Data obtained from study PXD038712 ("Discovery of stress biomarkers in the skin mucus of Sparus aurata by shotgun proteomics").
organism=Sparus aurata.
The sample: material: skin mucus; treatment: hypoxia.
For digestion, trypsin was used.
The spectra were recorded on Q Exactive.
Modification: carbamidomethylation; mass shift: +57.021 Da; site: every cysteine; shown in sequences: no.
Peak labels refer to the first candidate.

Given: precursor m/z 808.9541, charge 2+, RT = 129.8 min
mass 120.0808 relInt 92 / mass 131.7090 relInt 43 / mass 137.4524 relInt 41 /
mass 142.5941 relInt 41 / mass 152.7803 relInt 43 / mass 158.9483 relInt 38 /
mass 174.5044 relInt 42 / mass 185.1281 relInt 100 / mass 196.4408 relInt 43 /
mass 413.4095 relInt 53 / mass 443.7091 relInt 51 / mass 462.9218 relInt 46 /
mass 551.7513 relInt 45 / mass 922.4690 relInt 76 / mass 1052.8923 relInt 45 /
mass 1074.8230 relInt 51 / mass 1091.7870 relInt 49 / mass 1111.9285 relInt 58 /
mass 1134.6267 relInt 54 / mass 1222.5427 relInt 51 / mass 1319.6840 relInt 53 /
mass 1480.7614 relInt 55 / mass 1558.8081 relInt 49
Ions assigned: y8 = 922.4690; y10 +LV = 1134.6267; y13 +AGG = 1319.6840; b2 +AL = 185.1281; imm. F = 120.0808
Leading candidate: ALIAGGLVESVFSPTR
Estimated confidence: 0.90
Elemental formula: C73H121N19O22 | Monoisotopic mass: 1615.8934 Da | Precursor mass error: +0.2 ppm | Intensity explained: 31% | Taxon: Sparus aurata | Order taken from the database: A1-L2, A4-G6, L7-V8, E9-R16